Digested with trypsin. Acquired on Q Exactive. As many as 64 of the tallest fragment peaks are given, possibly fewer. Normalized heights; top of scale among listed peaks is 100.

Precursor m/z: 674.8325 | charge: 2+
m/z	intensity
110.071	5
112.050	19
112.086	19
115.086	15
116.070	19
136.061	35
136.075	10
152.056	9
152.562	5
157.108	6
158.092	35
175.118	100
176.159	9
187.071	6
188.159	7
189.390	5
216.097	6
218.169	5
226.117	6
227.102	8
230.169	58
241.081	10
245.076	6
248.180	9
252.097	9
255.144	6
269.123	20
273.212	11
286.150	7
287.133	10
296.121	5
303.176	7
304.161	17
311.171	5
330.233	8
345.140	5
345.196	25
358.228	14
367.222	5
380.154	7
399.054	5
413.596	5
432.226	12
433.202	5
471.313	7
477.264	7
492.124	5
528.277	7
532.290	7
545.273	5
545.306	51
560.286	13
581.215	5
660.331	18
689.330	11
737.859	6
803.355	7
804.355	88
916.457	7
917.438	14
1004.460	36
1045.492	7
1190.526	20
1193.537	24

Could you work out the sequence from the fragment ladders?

The 2+ precursor ion, m/z 674.8325, has neutral mass 1347.650 Da.

y-ion ladder, read starting at the C-terminus, from H2O plus a proton (19.018):
y1 175.118: +156.100 = R
y2 304.161: +129.043 = E
y4 545.306: +241.145 = a gap (could be L/I + Q, in either order)
y5 660.331: +115.025 = D
y(n) 1004.460: +344.129 = a gap of unknown composition
From the final y ion to the whole peptide (MH+): 344.20 = D with the terminal +229.16

b series read N-terminus first; origin at a proton (1.007):
b1 345.196: +344.189 = D with the terminal +229.16
b2 432.226: +87.030 = S
b3 560.286: +128.060 = Q
b4 689.330: +129.044 = E
b5 804.355: +115.025 = D
b6 917.438: +113.083 = L/I
b7 1045.492: +128.054 = Q
End of the b ladder to MH+ - H2O: 285.16 = a gap (could be E + R, or V + W, in either order)

With a calculated mass of 1347.647 Da, [TMT6plex]-DSQEDLQER is the matched peptide. Note that the steps do not separate L from I.

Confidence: firm, 99%
Matched peaks: immonium R-NH3 112.086 | y1-H2O 157.108 | y1-NH3 158.092 | y1 175.118 | int SQ 216.097 | intact tag 230.169 | int ED 245.076 | y2-H2O 286.150 | y2-NH3 287.133 | y2 304.161 | int SQE 345.140 | b1 345.196 | b2 432.226 | y4-NH3 528.277 | a3 532.290 | y4 545.306 | b3 560.286 | y5 660.331 | b4 689.330 | b5 804.355 | b6 917.438 | y8 1004.460 | b7 1045.492